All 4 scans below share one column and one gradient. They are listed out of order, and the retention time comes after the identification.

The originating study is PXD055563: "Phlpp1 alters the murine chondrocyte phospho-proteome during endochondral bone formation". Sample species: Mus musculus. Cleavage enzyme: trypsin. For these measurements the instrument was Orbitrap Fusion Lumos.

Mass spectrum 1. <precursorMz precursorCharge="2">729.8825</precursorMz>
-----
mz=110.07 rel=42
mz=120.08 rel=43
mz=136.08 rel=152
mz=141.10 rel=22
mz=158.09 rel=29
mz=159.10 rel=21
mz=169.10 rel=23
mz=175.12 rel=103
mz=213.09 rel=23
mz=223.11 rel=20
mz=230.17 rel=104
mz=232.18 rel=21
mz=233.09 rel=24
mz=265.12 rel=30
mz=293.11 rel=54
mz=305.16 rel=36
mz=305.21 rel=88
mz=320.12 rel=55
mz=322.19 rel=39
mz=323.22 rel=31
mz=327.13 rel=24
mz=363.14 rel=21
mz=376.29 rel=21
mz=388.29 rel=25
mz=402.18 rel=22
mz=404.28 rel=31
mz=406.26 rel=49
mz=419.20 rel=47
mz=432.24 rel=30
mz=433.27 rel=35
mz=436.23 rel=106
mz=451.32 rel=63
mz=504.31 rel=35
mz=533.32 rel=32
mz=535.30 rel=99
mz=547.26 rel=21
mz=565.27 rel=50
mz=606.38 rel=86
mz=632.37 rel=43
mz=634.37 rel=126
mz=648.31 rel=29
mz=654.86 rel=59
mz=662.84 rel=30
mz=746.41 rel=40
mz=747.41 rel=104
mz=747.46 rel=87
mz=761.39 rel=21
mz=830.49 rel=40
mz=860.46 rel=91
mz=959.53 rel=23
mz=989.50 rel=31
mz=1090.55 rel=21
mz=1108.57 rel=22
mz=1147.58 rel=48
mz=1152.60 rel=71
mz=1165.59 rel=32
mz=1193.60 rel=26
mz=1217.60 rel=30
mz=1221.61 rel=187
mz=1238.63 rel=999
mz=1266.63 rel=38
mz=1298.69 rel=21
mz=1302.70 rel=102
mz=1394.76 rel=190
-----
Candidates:
* (+304.21)-TEVLM(+15.99)ENFR (99%)
Annotated peaks:
-----
mz=110.07 rel=42 ion=unknown
mz=120.08 rel=43 ion=immonium F
mz=136.08 rel=152 ion=unknown
mz=141.10 rel=22 ion=unknown
mz=158.09 rel=29 ion=y1-NH3
mz=159.10 rel=21 ion=unknown
mz=169.10 rel=23 ion=unknown
mz=175.12 rel=103 ion=y1
mz=213.09 rel=23 ion=unknown
mz=223.11 rel=20 ion=unknown
mz=230.17 rel=104 ion=unknown
mz=232.18 rel=21 ion=unknown
mz=233.09 rel=24 ion=unknown
mz=265.12 rel=30 ion=unknown
mz=293.11 rel=54 ion=unknown
mz=305.16 rel=36 ion=y2-NH3
mz=305.21 rel=88 ion=whole tag
mz=320.12 rel=55 ion=unknown
mz=322.19 rel=39 ion=y2
mz=323.22 rel=31 ion=unknown
mz=327.13 rel=24 ion=unknown
mz=363.14 rel=21 ion=unknown
mz=376.29 rel=21 ion=unknown
mz=388.29 rel=25 ion=unknown
mz=402.18 rel=22 ion=unknown
mz=404.28 rel=31 ion=unknown
mz=406.26 rel=49 ion=b1
mz=419.20 rel=47 ion=y3-NH3
mz=432.24 rel=30 ion=unknown
mz=433.27 rel=35 ion=unknown
mz=436.23 rel=106 ion=y3
mz=451.32 rel=63 ion=unknown
mz=504.31 rel=35 ion=unknown
mz=533.32 rel=32 ion=unknown
mz=535.30 rel=99 ion=b2
mz=547.26 rel=21 ion=y4-H2O
mz=565.27 rel=50 ion=y4
mz=606.38 rel=86 ion=a3
mz=632.37 rel=43 ion=unknown
mz=634.37 rel=126 ion=b3
mz=648.31 rel=29 ion=y5-CH4SO
mz=654.86 rel=59 ion=unknown
mz=662.84 rel=30 ion=unknown
mz=746.41 rel=40 ion=unknown
mz=747.41 rel=104 ion=unknown
mz=747.46 rel=87 ion=b4
mz=761.39 rel=21 ion=y6-CH4SO
mz=830.49 rel=40 ion=b5-CH4SO
mz=860.46 rel=91 ion=y7-CH4SO
mz=959.53 rel=23 ion=b6-CH4SO
mz=989.50 rel=31 ion=y8-CH4SO
mz=1090.55 rel=21 ion=unknown
mz=1108.57 rel=22 ion=unknown
mz=1147.58 rel=48 ion=unknown
mz=1152.60 rel=71 ion=unknown
mz=1165.59 rel=32 ion=unknown
mz=1193.60 rel=26 ion=unknown
mz=1217.60 rel=30 ion=unknown
mz=1221.61 rel=187 ion=unknown
mz=1238.63 rel=999 ion=unknown
mz=1266.63 rel=38 ion=b8-H2O
mz=1298.69 rel=21 ion=unknown
mz=1302.70 rel=102 ion=unknown
mz=1394.76 rel=190 ion=unknown
-----
Recorded at 69.4 min

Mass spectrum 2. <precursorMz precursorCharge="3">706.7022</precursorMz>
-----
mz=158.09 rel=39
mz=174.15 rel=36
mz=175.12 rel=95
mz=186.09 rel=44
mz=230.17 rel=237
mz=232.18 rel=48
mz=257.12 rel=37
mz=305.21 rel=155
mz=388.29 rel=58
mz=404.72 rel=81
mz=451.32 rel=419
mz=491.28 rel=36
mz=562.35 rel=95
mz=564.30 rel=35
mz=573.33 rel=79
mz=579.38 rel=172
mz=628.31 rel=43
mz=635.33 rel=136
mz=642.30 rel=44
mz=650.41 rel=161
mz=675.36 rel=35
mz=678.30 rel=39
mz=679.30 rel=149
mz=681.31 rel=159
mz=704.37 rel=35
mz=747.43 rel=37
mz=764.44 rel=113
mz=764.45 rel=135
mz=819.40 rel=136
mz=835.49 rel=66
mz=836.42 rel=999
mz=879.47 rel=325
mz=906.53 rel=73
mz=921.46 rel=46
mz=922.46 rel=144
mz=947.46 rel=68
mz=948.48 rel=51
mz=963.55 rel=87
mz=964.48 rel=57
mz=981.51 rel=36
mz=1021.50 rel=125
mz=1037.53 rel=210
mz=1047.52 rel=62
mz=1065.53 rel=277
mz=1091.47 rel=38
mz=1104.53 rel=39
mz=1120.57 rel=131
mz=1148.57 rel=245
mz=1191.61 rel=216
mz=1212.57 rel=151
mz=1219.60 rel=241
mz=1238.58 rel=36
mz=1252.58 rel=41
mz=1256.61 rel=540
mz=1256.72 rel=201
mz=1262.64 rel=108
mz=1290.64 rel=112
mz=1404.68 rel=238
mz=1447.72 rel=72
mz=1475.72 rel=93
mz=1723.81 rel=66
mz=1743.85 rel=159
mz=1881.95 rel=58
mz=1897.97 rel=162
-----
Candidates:
* (+304.21)-REMDQTM(+15.99)AANAQK(+304.21) (99%)
Annotated peaks:
-----
mz=158.09 rel=39 ion=unknown
mz=174.15 rel=36 ion=unknown
mz=175.12 rel=95 ion=unknown
mz=186.09 rel=44 ion=unknown
mz=230.17 rel=237 ion=unknown
mz=232.18 rel=48 ion=unknown
mz=257.12 rel=37 ion=internal-AAN
mz=305.21 rel=155 ion=whole tag
mz=388.29 rel=58 ion=unknown
mz=404.72 rel=81 ion=unknown
mz=451.32 rel=419 ion=y1
mz=491.28 rel=36 ion=unknown
mz=562.35 rel=95 ion=unknown
mz=564.30 rel=35 ion=unknown
mz=573.33 rel=79 ion=b2-NH3
mz=579.38 rel=172 ion=y2
mz=628.31 rel=43 ion=unknown
mz=635.33 rel=136 ion=unknown
mz=642.30 rel=44 ion=b8++
mz=650.41 rel=161 ion=y3
mz=675.36 rel=35 ion=unknown
mz=678.30 rel=39 ion=unknown
mz=679.30 rel=149 ion=unknown
mz=681.31 rel=159 ion=unknown
mz=704.37 rel=35 ion=b3-NH3
mz=747.43 rel=37 ion=y4-NH3
mz=764.44 rel=113 ion=unknown
mz=764.45 rel=135 ion=y4
mz=819.40 rel=136 ion=b4-NH3
mz=835.49 rel=66 ion=y5
mz=836.42 rel=999 ion=b4
mz=879.47 rel=325 ion=unknown
mz=906.53 rel=73 ion=y6
mz=921.46 rel=46 ion=unknown
mz=922.46 rel=144 ion=unknown
mz=947.46 rel=68 ion=b5-NH3
mz=948.48 rel=51 ion=unknown
mz=963.55 rel=87 ion=unknown
mz=964.48 rel=57 ion=b5
mz=981.51 rel=36 ion=unknown
mz=1021.50 rel=125 ion=unknown
mz=1037.53 rel=210 ion=a6
mz=1047.52 rel=62 ion=b6-H2O
mz=1065.53 rel=277 ion=b6
mz=1091.47 rel=38 ion=unknown
mz=1104.53 rel=39 ion=unknown
mz=1120.57 rel=131 ion=unknown
mz=1148.57 rel=245 ion=b7-CH4SO
mz=1191.61 rel=216 ion=unknown
mz=1212.57 rel=151 ion=b7
mz=1219.60 rel=241 ion=b8-CH4SO
mz=1238.58 rel=36 ion=unknown
mz=1252.58 rel=41 ion=unknown
mz=1256.61 rel=540 ion=unknown
mz=1256.72 rel=201 ion=unknown
mz=1262.64 rel=108 ion=unknown
mz=1290.64 rel=112 ion=b9-CH4SO
mz=1404.68 rel=238 ion=b10-CH4SO
mz=1447.72 rel=72 ion=unknown
mz=1475.72 rel=93 ion=b11-CH4SO
mz=1723.81 rel=66 ion=unknown
mz=1743.85 rel=159 ion=unknown
mz=1881.95 rel=58 ion=unknown
mz=1897.97 rel=162 ion=unknown
-----
Recorded at 36.6 min

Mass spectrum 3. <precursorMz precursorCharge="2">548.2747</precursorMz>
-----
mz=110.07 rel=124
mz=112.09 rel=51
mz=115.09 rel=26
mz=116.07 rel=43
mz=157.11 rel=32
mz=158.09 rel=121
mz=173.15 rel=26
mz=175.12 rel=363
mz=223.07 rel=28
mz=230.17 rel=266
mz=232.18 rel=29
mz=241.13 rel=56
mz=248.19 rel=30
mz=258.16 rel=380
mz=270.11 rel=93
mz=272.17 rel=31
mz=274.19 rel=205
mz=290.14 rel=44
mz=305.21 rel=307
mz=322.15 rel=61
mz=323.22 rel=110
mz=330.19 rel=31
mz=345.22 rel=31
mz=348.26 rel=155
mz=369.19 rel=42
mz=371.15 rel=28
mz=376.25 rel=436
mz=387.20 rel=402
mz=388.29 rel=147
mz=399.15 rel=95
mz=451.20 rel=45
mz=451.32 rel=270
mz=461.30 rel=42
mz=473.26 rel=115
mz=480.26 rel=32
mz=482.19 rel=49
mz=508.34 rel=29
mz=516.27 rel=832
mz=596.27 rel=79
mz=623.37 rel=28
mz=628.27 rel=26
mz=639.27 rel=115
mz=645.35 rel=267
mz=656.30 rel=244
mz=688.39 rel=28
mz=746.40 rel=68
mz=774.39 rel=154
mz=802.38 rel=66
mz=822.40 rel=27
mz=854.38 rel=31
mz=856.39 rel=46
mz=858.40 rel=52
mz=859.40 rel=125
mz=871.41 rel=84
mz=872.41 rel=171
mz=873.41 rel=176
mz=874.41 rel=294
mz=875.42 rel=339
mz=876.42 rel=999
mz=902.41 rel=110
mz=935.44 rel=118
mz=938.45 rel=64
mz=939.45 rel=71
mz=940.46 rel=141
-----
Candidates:
* (+304.21)-APGDEM(+15.99)R (98%)
Annotated peaks:
-----
mz=110.07 rel=124 ion=unknown
mz=112.09 rel=51 ion=immonium R-NH3
mz=115.09 rel=26 ion=unknown
mz=116.07 rel=43 ion=unknown
mz=157.11 rel=32 ion=y1-H2O
mz=158.09 rel=121 ion=y1-NH3
mz=173.15 rel=26 ion=unknown
mz=175.12 rel=363 ion=y1
mz=223.07 rel=28 ion=unknown
mz=230.17 rel=266 ion=unknown
mz=232.18 rel=29 ion=unknown
mz=241.13 rel=56 ion=unknown
mz=248.19 rel=30 ion=unknown
mz=258.16 rel=380 ion=y2-CH4SO
mz=270.11 rel=93 ion=unknown
mz=272.17 rel=31 ion=unknown
mz=274.19 rel=205 ion=unknown
mz=290.14 rel=44 ion=unknown
mz=305.21 rel=307 ion=whole tag
mz=322.15 rel=61 ion=y2
mz=323.22 rel=110 ion=unknown
mz=330.19 rel=31 ion=unknown
mz=345.22 rel=31 ion=unknown
mz=348.26 rel=155 ion=a1
mz=369.19 rel=42 ion=unknown
mz=371.15 rel=28 ion=unknown
mz=376.25 rel=436 ion=b1
mz=387.20 rel=402 ion=y3-CH4SO
mz=388.29 rel=147 ion=unknown
mz=399.15 rel=95 ion=unknown
mz=451.20 rel=45 ion=y3
mz=451.32 rel=270 ion=unknown
mz=461.30 rel=42 ion=unknown
mz=473.26 rel=115 ion=unknown
mz=480.26 rel=32 ion=unknown
mz=482.19 rel=49 ion=unknown
mz=508.34 rel=29 ion=unknown
mz=516.27 rel=832 ion=prec-CH4SO++
mz=596.27 rel=79 ion=unknown
mz=623.37 rel=28 ion=unknown
mz=628.27 rel=26 ion=unknown
mz=639.27 rel=115 ion=unknown
mz=645.35 rel=267 ion=b4
mz=656.30 rel=244 ion=y6-CH4SO
mz=688.39 rel=28 ion=unknown
mz=746.40 rel=68 ion=a5
mz=774.39 rel=154 ion=b5
mz=802.38 rel=66 ion=unknown
mz=822.40 rel=27 ion=unknown
mz=854.38 rel=31 ion=unknown
mz=856.39 rel=46 ion=unknown
mz=858.40 rel=52 ion=unknown
mz=859.40 rel=125 ion=unknown
mz=871.41 rel=84 ion=unknown
mz=872.41 rel=171 ion=unknown
mz=873.41 rel=176 ion=unknown
mz=874.41 rel=294 ion=unknown
mz=875.42 rel=339 ion=unknown
mz=876.42 rel=999 ion=unknown
mz=902.41 rel=110 ion=unknown
mz=935.44 rel=118 ion=unknown
mz=938.45 rel=64 ion=unknown
mz=939.45 rel=71 ion=unknown
mz=940.46 rel=141 ion=unknown
-----
Recorded at 22.4 min

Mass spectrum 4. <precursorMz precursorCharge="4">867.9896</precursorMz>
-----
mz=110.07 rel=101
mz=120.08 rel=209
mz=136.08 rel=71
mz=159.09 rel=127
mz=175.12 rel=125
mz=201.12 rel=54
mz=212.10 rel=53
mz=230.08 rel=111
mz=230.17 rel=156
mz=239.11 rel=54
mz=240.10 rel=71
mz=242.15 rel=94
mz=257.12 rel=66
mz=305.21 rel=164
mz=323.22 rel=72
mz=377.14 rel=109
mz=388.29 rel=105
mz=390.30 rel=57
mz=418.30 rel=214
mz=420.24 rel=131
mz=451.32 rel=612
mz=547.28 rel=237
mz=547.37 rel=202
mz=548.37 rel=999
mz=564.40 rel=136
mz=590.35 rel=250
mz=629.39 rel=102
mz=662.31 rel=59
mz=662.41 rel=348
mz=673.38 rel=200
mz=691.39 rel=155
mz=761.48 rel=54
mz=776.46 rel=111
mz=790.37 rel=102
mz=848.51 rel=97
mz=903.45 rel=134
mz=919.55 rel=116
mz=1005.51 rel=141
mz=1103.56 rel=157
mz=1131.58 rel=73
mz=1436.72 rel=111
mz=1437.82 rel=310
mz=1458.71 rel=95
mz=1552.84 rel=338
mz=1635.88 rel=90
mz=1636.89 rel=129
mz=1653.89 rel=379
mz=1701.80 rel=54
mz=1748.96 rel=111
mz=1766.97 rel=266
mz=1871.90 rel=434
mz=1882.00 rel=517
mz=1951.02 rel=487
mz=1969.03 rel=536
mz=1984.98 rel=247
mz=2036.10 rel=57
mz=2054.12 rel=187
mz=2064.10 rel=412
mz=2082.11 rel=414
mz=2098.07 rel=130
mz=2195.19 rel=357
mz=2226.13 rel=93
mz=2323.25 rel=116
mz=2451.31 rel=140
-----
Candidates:
* (+304.21)-DGLTQADK(+304.21)DTLDSLLQQVASVNPK(+304.21) (99%)
Annotated peaks:
-----
mz=110.07 rel=101 ion=unknown
mz=120.08 rel=209 ion=unknown
mz=136.08 rel=71 ion=unknown
mz=159.09 rel=127 ion=unknown
mz=175.12 rel=125 ion=unknown
mz=201.12 rel=54 ion=internal-SL
mz=212.10 rel=53 ion=internal-NP
mz=230.08 rel=111 ion=unknown
mz=230.17 rel=156 ion=unknown
mz=239.11 rel=54 ion=unknown
mz=240.10 rel=71 ion=unknown
mz=242.15 rel=94 ion=internal-LQ
mz=257.12 rel=66 ion=internal-QQ
mz=305.21 rel=164 ion=whole tag
mz=323.22 rel=72 ion=unknown
mz=377.14 rel=109 ion=unknown
mz=388.29 rel=105 ion=unknown
mz=390.30 rel=57 ion=unknown
mz=418.30 rel=214 ion=unknown
mz=420.24 rel=131 ion=b1
mz=451.32 rel=612 ion=y1
mz=547.28 rel=237 ion=unknown
mz=547.37 rel=202 ion=unknown
mz=548.37 rel=999 ion=y2
mz=564.40 rel=136 ion=unknown
mz=590.35 rel=250 ion=b3
mz=629.39 rel=102 ion=unknown
mz=662.31 rel=59 ion=unknown
mz=662.41 rel=348 ion=y3
mz=673.38 rel=200 ion=b4-H2O
mz=691.39 rel=155 ion=b4
mz=761.48 rel=54 ion=y4
mz=776.46 rel=111 ion=unknown
mz=790.37 rel=102 ion=unknown
mz=848.51 rel=97 ion=y5
mz=903.45 rel=134 ion=unknown
mz=919.55 rel=116 ion=y6
mz=1005.51 rel=141 ion=b7
mz=1103.56 rel=157 ion=unknown
mz=1131.58 rel=73 ion=unknown
mz=1436.72 rel=111 ion=unknown
mz=1437.82 rel=310 ion=b8
mz=1458.71 rel=95 ion=unknown
mz=1552.84 rel=338 ion=b9
mz=1635.88 rel=90 ion=b10-H2O
mz=1636.89 rel=129 ion=b10-H2O iso1
mz=1653.89 rel=379 ion=b10
mz=1701.80 rel=54 ion=unknown
mz=1748.96 rel=111 ion=b11-H2O
mz=1766.97 rel=266 ion=b11
mz=1871.90 rel=434 ion=unknown
mz=1882.00 rel=517 ion=b12
mz=1951.02 rel=487 ion=b13-H2O
mz=1969.03 rel=536 ion=b13
mz=1984.98 rel=247 ion=unknown
mz=2036.10 rel=57 ion=unknown
mz=2054.12 rel=187 ion=a14
mz=2064.10 rel=412 ion=b14-H2O
mz=2082.11 rel=414 ion=b14
mz=2098.07 rel=130 ion=unknown
mz=2195.19 rel=357 ion=b15
mz=2226.13 rel=93 ion=unknown
mz=2323.25 rel=116 ion=b16
mz=2451.31 rel=140 ion=b17
-----
Recorded at 121.5 min